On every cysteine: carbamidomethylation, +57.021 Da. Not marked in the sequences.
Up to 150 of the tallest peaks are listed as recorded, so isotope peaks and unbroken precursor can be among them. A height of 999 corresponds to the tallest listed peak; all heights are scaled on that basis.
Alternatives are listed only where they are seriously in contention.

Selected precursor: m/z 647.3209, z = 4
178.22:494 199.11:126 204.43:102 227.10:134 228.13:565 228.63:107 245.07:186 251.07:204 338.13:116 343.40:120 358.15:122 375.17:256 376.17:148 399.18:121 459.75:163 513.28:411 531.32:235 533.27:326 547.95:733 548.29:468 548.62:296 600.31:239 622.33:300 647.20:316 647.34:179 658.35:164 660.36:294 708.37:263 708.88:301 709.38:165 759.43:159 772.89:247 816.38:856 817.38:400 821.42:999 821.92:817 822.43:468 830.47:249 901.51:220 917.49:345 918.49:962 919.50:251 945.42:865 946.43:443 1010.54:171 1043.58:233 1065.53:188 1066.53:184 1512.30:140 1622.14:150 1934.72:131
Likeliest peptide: RGVAESTDEPETAAEAAAAVEAGGKAK (0.99)
Modifications: none | Calculated mass: 2585.2569 Da | Bond coverage: 13 of 26 | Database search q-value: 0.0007 | Protein: Protein translocase subunit SecE (secE, I7G5B1) | Species: Mycolicibacterium smegmatis | Precursor neutral mass: 2585.254 Da
Peak identities: 199.11 internal-EP-CO, 227.10 internal-EP, 228.13 internal-GVA, 245.07 internal-DE, 399.18 internal-PETA, 513.28 b5, 531.32 y6, 547.95 y18(3+), 548.29 y18(3+)+i, 548.62 y18(3+)+2i, 600.31 b6, 622.33 y14(2+), 660.36 y7, 708.37 y16(2+), 708.88 y16(2+)+i, 709.38 y16(2+)+2i, 759.43 y8, 772.89 y17(2+), 816.38 b8, 817.38 b8+i, 821.42 y18(2+), 821.92 y18(2+)+i, 822.43 y18(2+)+2i, 830.47 y9, 901.51 y10, 945.42 b9, 946.43 b9+i, 1043.58 y12

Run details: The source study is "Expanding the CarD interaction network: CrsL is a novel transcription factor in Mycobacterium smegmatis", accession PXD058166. Sample organism: Mycolicibacterium smegmatis. Recorded for this sample: material: cells; genotype: wild type (untagged); time: exponential phase (6 h); medium: Middlebrook 7H9 with 0.2% glycerol and 0.05% Tween 80; extract: anti-FLAG immunoprecipitation eluate. The proteins had been digested by trypsin. How were the spectra acquired? On Orbitrap Fusion Lumos, using HCD.